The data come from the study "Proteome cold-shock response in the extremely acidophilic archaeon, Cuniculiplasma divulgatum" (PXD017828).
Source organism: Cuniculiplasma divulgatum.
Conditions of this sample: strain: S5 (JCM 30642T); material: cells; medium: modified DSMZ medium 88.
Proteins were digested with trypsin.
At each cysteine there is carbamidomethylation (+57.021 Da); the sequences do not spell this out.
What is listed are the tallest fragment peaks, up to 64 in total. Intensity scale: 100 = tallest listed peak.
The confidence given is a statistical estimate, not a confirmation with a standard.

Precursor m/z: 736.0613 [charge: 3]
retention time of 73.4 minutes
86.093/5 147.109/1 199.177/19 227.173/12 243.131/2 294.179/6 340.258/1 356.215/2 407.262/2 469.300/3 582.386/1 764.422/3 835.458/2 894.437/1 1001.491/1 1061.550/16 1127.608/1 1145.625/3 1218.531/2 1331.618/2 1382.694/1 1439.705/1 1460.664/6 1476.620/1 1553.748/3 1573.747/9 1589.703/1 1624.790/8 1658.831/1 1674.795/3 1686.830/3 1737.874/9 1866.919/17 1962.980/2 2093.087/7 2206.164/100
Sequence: not identified